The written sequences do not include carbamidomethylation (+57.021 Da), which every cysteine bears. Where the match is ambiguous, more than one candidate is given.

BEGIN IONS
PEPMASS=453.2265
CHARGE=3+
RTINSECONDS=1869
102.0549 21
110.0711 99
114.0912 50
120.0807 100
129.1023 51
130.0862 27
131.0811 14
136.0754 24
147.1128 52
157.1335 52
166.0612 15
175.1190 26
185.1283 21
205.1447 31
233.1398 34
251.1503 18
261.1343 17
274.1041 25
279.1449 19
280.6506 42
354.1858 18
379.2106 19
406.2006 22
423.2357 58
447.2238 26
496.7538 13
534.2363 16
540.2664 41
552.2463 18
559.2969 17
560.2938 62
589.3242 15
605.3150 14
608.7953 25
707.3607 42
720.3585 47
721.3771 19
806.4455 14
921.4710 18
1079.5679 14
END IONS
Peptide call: (ac)-VHSADVFHTFR
Certainty: 99%
Mass error: +0.1 ppm; Share of listed intensity explained: 60%; Measured neutral mass: 1356.658 Da; Residues the ladder does not order: T9-F10
Annotation:
175.1190: y1
423.2357: y3
560.2938: y4
280.6506: y4²⁺
707.3607: y5
354.1858: y5²⁺
921.4710: y7
496.7538: y8²⁺
540.2664: y9²⁺
608.7953: y10²⁺
406.2006: y10³⁺
279.1449: b2
552.2463: b5
261.1343: b2-H2O
534.2363: b5-H2O
114.0912: a1
251.1503: a2
447.2238: precursor-H2O³⁺
274.1041: internal-SAD
110.0711: imm. H
120.0807: imm. F

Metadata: The origin of the sample is Homo sapiens. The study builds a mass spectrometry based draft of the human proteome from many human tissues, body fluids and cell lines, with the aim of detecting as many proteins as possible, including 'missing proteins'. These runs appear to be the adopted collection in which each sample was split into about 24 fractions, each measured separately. Enzymatic digestion was performed using trypsin. Acquired with HCD fragmentation.